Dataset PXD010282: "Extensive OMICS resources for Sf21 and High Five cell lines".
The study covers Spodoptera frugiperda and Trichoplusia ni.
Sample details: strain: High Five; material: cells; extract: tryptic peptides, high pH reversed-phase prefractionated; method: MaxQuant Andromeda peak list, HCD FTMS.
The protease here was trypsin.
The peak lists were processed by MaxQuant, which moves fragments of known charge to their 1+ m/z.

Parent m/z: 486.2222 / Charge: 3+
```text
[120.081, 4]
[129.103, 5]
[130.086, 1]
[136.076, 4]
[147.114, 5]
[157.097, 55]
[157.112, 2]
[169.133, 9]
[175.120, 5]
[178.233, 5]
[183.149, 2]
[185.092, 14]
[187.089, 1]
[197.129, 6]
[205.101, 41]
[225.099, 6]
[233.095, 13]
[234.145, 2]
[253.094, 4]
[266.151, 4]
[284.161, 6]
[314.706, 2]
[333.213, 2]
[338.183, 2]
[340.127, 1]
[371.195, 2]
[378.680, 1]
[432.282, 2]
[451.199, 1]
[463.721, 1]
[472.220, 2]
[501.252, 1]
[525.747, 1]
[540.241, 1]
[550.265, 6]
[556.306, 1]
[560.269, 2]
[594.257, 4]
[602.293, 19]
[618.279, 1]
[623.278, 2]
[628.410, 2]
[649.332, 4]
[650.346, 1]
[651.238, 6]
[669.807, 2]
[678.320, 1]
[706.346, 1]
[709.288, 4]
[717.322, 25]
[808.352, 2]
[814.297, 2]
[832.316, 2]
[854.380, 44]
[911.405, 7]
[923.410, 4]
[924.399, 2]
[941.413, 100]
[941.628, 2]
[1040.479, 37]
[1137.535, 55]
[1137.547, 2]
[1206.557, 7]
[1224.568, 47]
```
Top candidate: TMSPVSHDTYYR - 0.99
PTMs: none | Calculated mass: 1455.6453 Da | Precursor error: -0.3 ppm | Bonds covered: 9 of 11 | Observed mass: 1455.645 Da | Order not fixed by the main ion series: T1-M2, T9-Y10
Fragment annotation:
136.076  Y immonium
157.097  internal SP-CO
169.133  internal PV-CO
175.120  y1
185.092  internal SP
197.129  internal PV
205.101  a2
225.099  internal SH
233.095  b2
253.094  internal HD
266.151  internal SPV-H2O
284.161  internal SPV
338.183  y2
340.127  internal SHD
371.195  internal SPVS
560.269  y9-H2O++
602.293  y4
717.322  y5
854.380  y6
923.410  y7-H2O
941.413  y7
1040.479  y8
1137.535  y9
1206.557  y10-H2O
1224.568  y10